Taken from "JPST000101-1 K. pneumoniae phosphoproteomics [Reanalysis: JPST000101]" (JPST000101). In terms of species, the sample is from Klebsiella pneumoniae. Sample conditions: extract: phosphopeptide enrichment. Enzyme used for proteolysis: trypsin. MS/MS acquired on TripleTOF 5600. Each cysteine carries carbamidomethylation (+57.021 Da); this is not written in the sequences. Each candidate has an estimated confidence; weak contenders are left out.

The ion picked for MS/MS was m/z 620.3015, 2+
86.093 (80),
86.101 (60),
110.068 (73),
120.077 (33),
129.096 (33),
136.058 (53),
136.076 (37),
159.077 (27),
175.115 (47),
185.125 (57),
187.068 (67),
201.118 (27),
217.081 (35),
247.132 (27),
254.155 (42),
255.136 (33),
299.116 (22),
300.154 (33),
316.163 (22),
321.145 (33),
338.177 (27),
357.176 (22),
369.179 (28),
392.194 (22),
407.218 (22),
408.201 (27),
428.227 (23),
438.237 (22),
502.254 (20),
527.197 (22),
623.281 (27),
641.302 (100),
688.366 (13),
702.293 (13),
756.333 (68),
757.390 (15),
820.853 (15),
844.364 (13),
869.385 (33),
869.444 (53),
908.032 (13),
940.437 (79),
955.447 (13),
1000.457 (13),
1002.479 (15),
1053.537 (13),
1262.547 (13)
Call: DALALDSESYR
Conf.: high
Lower-ranked matches: none close
Modifications: none
Intensity explained: 38%
Backbone bonds with an ion: 6 of 10
Order not shown by the fragments: D1-A2, L5-D6, S7-S9
Fragment matches:
641.302  y5
86.093  imm(L/I)
940.437  y8
187.068  b2
175.115  y1
136.076  imm(Y)
300.154  b3
321.145  y5++
869.385  y7
159.077  a2
338.177  y2
623.281  y5-H2O
1053.537  y9